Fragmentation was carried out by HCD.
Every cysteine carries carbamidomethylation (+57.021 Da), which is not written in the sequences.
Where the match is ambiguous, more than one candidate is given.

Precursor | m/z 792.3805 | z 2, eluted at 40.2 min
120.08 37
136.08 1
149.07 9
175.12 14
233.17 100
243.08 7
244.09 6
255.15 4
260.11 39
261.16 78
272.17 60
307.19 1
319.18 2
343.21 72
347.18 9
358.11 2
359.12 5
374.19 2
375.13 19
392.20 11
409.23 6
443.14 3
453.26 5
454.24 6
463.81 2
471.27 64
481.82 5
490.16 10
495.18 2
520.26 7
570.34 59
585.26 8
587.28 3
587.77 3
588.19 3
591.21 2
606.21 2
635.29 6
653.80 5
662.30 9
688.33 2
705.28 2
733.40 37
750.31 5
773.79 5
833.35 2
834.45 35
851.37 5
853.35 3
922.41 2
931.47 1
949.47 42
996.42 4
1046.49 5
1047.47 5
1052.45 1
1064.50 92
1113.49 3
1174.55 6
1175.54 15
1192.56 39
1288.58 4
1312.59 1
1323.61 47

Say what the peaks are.
  175.12 y1 +R
  272.17 y2 +P
  343.21 y3 +A
  471.27 y4 +Q
  570.34 y5 +V
  733.40 y6 +Y
  834.45 y7 +T
  949.47 y8 +D
  1064.50 y9 +D
  1192.56 y10 +Q
  1323.61 y11 +M
  662.30 y11++
  261.16 b2 +FI
  392.20 b3 +M
  520.26 b4 +Q
  635.29 b5 +D
  750.31 b6 +D
  1113.49 b9 +TYV
  1312.59 b11 +QA
  255.15 y2-NH3
  453.26 y4-H2O
  454.24 y4-NH3
  931.47 y8-H2O
  1046.49 y9-H2O
  1047.47 y9-NH3
  1174.55 y10-H2O
  1175.54 y10-NH3
  587.77 y10-H2O++
  653.80 y11-NH3++
  374.19 b3-H2O
  833.35 b7-H2O
  996.42 b8-H2O
  233.17 a2
  244.09 int. QD
  260.11 int. MQ
  359.12 int. QDD
  375.13 int. MQD
  490.16 int. MQDD
  495.18 int. DDTY
  120.08 Imm-F
  136.08 Imm-Y

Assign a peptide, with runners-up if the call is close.
1. FIMQDDTYVQAPR 0.99

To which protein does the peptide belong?
Chondroitin sulfate glucuronyltransferase (CHPF2, Q9P2E5), residues 179 to 191.

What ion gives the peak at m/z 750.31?
Peak m/z 750.31 -> b6: the first 6 residues (FIMQDD), charge 1+.